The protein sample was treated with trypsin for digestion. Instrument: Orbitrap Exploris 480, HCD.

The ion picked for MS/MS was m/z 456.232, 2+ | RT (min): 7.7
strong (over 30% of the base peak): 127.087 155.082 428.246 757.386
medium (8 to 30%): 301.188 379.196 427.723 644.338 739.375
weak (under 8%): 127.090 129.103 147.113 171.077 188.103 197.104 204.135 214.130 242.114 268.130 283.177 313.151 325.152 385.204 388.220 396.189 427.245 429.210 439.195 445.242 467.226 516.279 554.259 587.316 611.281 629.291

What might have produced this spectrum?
{"GPP(ox)GAAGSPGK": "fairly high, 90%"}

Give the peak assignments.
127.087 a2
129.103 y1-H2O
147.113 y1
155.082 b2
171.077 internal-P(ox)G
204.135 y2
242.114 internal-P(ox)GA
268.130 b3
283.177 y3-H2O
301.188 y3
313.151 internal-P(ox)GAA
325.152 b4
379.196 y9++
388.220 y4
396.189 b5
427.723 y10++
445.242 y5
467.226 b6
516.279 y6
587.316 y7
611.281 b8
644.338 y8
739.375 y9-H2O
757.386 y9

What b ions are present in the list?
b2, b3, b4, b5, b6 and b8.

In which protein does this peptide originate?
Collagen type I alpha 1 chain (COL1A1, A0A8C8Y4U8, Panthera leo), residues 1139 to 1149 (other genes whose proteins hold it: 2).

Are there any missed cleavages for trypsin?
There are none.